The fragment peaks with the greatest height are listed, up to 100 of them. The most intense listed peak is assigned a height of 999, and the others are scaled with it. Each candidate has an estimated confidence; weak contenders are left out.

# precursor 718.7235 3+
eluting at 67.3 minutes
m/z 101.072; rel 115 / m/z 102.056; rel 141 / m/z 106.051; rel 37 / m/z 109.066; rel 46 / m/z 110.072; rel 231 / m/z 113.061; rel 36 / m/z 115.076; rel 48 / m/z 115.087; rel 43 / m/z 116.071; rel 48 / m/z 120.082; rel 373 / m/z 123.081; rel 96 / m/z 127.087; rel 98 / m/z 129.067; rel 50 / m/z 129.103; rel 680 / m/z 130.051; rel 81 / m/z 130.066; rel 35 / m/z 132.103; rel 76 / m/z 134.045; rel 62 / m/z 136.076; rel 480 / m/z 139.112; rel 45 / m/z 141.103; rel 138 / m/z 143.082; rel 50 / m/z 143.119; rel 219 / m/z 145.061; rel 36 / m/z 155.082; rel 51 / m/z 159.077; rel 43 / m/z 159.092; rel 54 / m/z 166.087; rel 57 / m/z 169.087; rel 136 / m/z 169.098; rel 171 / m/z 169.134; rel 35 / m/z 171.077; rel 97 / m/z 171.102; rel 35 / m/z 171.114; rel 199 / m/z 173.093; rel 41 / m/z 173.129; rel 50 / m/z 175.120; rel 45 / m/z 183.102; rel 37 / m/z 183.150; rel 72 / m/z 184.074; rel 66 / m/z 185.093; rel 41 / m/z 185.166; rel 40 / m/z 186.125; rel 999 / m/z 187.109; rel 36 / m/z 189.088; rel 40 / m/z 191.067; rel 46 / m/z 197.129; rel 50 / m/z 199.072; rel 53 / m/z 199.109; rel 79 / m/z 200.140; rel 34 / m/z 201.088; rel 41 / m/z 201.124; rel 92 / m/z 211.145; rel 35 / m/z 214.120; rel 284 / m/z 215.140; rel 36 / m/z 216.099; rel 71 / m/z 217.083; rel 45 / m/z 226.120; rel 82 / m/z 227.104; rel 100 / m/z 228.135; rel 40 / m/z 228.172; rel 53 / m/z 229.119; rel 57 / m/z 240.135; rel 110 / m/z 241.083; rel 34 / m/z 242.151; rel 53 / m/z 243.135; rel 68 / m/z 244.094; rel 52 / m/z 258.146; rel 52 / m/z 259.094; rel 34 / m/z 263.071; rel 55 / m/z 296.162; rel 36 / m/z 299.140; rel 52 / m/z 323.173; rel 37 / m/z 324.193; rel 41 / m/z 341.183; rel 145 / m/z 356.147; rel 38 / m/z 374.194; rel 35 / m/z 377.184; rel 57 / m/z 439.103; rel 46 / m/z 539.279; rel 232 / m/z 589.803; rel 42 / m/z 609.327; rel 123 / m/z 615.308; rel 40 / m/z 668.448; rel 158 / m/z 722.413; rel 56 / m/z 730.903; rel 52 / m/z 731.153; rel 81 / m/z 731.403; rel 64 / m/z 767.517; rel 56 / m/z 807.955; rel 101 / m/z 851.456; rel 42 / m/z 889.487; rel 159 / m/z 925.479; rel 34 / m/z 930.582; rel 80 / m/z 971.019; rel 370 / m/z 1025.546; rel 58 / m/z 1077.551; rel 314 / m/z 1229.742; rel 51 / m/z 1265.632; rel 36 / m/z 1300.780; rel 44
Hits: {"NVYYNEAAGNKYVPRAILV": 0.90}
Modifications: none
Calculated mass: 2153.1269 Da
Precursor error: +10.1 ppm
Intensity explained: 30%
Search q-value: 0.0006
Protein: Tubulin beta-2A chain (Tubb2a, Q7TMM9)
Residues: 48-66
Organism: Mus musculus
Measured neutral mass: 2153.149 Da
Order taken from the database: N1-V2, N5-A7, G9-K11, P14-V19
Labelled peaks: 102.056: imm E, 136.076: imm Y, 186.125: a2, 214.120: b2, 377.184: b3, 668.448: y6, 767.517: y7, 807.955: y15²⁺, 889.487: y16²⁺, 930.582: y8, 971.019: y17²⁺, 1229.742: y11, 1300.780: y12

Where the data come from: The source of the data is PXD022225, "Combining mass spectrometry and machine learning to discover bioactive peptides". organism=Mus musculus. Recorded for this sample: material: brain; strain: C57BL/KS; genotype: Lepr db/+; health: lean control; time: age 15 weeks. Digestion protocol: none (no protease). MS/MS fragmentation: HCD.